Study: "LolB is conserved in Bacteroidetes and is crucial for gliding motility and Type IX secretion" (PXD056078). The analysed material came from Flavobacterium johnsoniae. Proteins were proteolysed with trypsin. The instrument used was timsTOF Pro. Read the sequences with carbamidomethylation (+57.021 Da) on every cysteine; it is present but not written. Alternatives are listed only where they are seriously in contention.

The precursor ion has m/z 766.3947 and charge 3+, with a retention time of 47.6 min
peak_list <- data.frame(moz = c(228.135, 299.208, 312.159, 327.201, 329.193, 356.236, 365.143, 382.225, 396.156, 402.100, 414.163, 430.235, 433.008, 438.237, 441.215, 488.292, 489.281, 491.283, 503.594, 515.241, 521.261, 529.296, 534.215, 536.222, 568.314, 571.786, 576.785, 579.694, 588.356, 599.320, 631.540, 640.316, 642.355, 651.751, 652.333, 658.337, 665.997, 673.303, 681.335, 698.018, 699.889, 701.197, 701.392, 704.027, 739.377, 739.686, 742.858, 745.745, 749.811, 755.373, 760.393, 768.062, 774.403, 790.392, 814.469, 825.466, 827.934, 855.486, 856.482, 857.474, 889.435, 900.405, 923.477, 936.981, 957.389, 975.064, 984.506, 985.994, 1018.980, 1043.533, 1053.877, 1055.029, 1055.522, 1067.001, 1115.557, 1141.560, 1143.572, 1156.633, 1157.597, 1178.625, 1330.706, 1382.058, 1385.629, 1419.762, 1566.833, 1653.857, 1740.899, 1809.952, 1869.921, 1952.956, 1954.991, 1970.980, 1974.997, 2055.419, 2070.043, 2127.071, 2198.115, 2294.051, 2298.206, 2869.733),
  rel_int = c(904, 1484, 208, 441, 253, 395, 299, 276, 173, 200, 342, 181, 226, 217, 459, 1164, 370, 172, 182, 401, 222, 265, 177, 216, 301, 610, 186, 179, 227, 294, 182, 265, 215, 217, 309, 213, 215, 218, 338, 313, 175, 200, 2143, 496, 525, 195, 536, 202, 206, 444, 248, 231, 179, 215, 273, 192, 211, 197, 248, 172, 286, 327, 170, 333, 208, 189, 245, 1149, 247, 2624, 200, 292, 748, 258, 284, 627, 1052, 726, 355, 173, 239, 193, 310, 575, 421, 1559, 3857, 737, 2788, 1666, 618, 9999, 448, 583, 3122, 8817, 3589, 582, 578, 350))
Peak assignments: none
Top hit: none found